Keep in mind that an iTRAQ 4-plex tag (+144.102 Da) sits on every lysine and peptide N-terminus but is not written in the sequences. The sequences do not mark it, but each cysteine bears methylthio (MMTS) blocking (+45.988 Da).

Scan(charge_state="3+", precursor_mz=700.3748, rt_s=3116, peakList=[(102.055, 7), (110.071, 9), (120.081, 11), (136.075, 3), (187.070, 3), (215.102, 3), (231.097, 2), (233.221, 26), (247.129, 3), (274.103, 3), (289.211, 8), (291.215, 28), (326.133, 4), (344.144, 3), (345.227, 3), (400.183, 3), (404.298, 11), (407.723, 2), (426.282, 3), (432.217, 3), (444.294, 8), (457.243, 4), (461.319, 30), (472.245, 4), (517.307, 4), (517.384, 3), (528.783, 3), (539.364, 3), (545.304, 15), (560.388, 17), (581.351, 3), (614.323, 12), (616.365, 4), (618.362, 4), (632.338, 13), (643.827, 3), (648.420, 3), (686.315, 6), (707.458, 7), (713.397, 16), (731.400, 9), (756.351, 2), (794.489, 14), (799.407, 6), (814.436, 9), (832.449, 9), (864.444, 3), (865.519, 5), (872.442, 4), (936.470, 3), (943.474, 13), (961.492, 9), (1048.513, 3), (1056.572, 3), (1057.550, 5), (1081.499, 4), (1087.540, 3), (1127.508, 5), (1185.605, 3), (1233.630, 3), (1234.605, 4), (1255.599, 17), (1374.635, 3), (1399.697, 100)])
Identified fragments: 291.215 y1 +K, 404.298 y2 +L, 461.319 y3 +G, 560.388 y4 +V, 707.458 y5 +F, 794.489 y6 +S, 865.519 y7 +A, 432.217 b3 +TEG, 545.304 b4 +L, 632.338 b5 +S, 731.400 b6 +V, 832.449 b7 +T, 961.492 b8 +E, 1048.513 b9 +S, 1234.605 b11 +GE, 444.294 y3-17, 614.323 b5-18, 713.397 b6-18, 814.436 b7-18, 943.474 b8-18, 1087.540 b10-18, 1374.635 b13-18, 517.307 a4, 187.070 int(EG), 231.097 int(TE), 274.103 int(ESG), 102.055 immonium E, 120.081 immonium F
Assignment: TEGLSVTESGEASFVGLK (0.99)
Monoisotopic mass: 2098.1037 Da | Precursor mass error: -0.6 ppm | Cleavages seen: 14 of 17 | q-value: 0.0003 | Observed mass: 2098.103 Da | Order not shown by the fragments: T1-G3, G10-E11

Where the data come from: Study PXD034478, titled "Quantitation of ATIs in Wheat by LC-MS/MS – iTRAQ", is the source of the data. The study covers Triticum aestivum and Triticum turgidum subsp. durum. The sample: material: wholemeal flour (grain); extract: total extractable protein (50% 1-propanol, Tris-HCl, DTT), tryptic peptides; itraq mix: control cultivar (114, 116) and ATI-silenced line (115, 117). The proteins were cleaved with trypsin. Tandem mass spectra were obtained on Q Exactive HF.